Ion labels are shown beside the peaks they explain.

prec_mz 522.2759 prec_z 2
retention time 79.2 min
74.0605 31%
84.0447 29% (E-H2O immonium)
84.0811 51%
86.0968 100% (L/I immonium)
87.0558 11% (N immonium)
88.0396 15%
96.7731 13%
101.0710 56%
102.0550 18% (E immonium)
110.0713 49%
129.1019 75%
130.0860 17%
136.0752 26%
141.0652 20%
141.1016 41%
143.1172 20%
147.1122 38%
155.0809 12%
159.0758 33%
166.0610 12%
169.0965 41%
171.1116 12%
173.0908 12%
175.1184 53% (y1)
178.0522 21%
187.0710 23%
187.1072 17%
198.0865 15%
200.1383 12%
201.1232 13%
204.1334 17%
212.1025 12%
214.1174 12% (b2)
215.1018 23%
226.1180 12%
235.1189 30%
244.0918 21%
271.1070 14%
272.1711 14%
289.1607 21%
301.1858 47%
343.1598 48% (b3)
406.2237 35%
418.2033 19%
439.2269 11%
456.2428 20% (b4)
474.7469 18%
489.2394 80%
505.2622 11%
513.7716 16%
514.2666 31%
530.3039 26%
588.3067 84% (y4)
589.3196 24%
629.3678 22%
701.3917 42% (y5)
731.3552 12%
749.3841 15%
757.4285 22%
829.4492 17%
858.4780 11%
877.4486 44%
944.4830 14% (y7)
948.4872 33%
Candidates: {"VNELE(cam)NIR": 0.60}

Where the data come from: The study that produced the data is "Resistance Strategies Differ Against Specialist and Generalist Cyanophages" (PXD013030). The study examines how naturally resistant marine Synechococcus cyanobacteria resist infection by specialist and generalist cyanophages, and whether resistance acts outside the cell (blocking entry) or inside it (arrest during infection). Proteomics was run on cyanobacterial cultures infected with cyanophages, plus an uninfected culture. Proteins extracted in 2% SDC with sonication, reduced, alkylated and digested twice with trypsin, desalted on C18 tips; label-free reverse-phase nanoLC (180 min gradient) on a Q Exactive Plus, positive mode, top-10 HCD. Conditions of this sample: organism: Synechococcus; treatment: cyanophage infection. Proteolytic enzyme: trypsin. Peptides were fragmented with HCD.